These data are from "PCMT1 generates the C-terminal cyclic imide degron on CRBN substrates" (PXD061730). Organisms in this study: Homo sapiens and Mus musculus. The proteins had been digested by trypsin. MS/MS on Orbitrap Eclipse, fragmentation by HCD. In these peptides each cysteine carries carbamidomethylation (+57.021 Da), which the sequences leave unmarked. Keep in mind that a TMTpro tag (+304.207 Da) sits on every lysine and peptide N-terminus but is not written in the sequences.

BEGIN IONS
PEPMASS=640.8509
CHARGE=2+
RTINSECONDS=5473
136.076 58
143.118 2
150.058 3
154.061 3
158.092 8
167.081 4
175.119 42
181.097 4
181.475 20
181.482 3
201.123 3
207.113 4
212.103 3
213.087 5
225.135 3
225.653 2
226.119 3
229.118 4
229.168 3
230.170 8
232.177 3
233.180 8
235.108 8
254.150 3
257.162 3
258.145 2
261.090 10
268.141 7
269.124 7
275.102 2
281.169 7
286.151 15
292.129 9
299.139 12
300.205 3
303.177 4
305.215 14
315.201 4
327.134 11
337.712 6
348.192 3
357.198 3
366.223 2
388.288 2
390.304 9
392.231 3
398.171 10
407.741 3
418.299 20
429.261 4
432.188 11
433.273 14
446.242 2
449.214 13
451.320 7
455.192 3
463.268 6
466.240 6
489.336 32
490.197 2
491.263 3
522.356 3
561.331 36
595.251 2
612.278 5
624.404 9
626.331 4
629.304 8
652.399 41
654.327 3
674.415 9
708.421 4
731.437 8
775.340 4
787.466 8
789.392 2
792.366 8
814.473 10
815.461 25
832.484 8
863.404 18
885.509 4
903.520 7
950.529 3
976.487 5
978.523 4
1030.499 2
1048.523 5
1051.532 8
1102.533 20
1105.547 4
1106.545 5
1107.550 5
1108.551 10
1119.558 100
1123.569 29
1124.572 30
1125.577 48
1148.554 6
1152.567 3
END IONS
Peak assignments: {"136.076": "immonium Y", "158.092": "y1-NH3", "175.119": "y1", "286.151": "y2-NH3", "303.177": "y2", "305.215": "cleaved tag", "390.304": "a1", "398.171": "AYY internal", "418.299": "b1", "449.214": "y3-NH3", "455.192": "YYQ internal", "466.240": "y3", "489.336": "b2", "490.197": "YYY internal", "612.278": "y4-NH3", "624.404": "a3", "629.304": "y4", "652.399": "b3", "775.340": "y5-NH3", "787.466": "a4", "792.366": "y5", "815.461": "b4", "863.404": "y6", "950.529": "a5", "978.523": "b5"}
Sequence: LAYYYQR 0.99
Modified residues: only the fixed ones
Elemental formula: C55[13C]7H90N12[15N]2O15
Precursor error: -1.0 ppm
Intensity explained: 37%
Backbone bonds with an ion: 6 of 6
Stretches of unproven order: none